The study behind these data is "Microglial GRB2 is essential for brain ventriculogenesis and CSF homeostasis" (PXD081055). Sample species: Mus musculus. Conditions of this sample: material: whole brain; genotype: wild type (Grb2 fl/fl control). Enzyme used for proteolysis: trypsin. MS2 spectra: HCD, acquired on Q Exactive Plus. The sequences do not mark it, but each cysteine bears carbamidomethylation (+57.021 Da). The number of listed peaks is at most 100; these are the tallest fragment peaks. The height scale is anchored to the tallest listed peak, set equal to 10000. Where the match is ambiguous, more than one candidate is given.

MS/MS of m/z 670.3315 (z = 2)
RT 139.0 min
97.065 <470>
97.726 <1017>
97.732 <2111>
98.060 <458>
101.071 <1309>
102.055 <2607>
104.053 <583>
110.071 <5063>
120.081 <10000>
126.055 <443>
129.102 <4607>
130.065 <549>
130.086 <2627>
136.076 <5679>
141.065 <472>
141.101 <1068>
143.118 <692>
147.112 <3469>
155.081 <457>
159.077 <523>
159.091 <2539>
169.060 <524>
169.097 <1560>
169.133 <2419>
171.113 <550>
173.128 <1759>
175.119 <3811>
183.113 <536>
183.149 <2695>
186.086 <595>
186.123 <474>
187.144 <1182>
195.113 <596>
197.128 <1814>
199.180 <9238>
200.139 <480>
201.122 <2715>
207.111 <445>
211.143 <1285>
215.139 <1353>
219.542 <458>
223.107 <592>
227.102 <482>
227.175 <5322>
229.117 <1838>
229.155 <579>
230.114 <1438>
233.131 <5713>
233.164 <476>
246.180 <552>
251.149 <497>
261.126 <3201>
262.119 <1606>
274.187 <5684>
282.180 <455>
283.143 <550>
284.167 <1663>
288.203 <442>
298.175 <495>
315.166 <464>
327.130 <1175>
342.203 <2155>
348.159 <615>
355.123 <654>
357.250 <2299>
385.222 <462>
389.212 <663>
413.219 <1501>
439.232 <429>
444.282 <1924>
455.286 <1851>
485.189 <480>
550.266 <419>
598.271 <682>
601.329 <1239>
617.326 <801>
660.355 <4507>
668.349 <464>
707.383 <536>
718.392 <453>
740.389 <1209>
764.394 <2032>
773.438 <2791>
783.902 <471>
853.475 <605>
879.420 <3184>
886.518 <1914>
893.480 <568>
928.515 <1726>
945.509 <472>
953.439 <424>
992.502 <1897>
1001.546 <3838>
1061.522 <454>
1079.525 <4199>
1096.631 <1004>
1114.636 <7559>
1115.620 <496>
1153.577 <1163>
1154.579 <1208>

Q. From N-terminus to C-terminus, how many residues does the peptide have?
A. It has 11 residues.

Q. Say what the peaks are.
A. 175.119 -> y1, 274.187 -> y2, 389.212 -> y3, 617.326 -> y5, 764.394 -> y6, 879.420 -> y7, 992.502 -> y8, 1079.525 -> y9, 261.126 -> b2, 348.159 -> b3, 1061.522 -> y9-H2O, 197.128 -> b2-CH4SO, 233.131 -> a2, 104.053 -> Imm-M, 120.081 -> Imm-F

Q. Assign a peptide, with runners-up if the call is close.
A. M(+15.99)LSLDFLDDVR (confidence 0.99)

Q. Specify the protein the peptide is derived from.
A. Signal peptidase complex catalytic subunit SEC11A (Sec11a, Q9R0P6), residues 1 to 11.

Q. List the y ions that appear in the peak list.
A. y1, y2, y3, y5, y6, y7, y8 and y9.